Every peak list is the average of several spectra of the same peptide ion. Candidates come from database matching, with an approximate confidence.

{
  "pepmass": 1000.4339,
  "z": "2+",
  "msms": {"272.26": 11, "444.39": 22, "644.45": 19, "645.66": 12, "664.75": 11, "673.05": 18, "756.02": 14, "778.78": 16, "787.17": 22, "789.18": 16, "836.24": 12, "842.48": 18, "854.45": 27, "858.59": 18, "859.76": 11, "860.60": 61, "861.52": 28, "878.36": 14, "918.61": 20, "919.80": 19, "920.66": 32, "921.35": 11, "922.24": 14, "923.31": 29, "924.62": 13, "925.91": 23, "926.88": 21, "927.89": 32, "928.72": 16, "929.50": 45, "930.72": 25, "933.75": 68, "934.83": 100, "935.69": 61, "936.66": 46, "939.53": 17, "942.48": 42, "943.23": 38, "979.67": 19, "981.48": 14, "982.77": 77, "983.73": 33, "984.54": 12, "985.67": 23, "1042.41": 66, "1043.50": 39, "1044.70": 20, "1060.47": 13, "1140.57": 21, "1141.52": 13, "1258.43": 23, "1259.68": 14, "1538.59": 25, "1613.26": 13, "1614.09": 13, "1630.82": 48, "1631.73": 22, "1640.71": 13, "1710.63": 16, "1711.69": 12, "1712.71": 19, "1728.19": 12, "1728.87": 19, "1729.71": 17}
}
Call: (ac)-ASENNGSRS(ph)DSESITAPK(me2) [possible]; or (ac)-ASENNGS(ph)RSDSESITAPK(me2) [unlikely]; or (ac)-ASENNGSRSDS(ph)ESITAPK(me2) [unlikely]
Positional isomers that this scan does not fully resolve.
Protein: GDP-mannose 4,6 dehydratase 2 (MUR1, P93031)
Protein positions: 2-19
Protein's organism: Arabidopsis thaliana
Annotated peaks for the first candidate:
  272.26 y2
  444.39 y4
  644.45 y6
  778.78 y14^2+ or b14^2+
  787.17 y15-H3PO4^2+
  842.48 y8-H2O
  858.59 b8
  859.76 b8 iso1
  860.60 y8
  861.52 y8 iso1
  1042.41 b10-H3PO4
  1043.50 b10-H3PO4 iso1
  1140.57 b10
  1141.52 b10 iso1
  1258.43 b12-H3PO4
  1538.59 b14-H2O or y14-H2O
  1630.82 b16-H3PO4
  1631.73 b16-H3PO4 iso1
  1640.71 b15-NH3
  1710.63 b16-H2O
  1728.87 b16
  1729.71 b16 iso1

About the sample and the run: This sample is of Arabidopsis thaliana origin. Fragmented by CID. Fragment masses are of low resolution, good to about 0.5 m/z.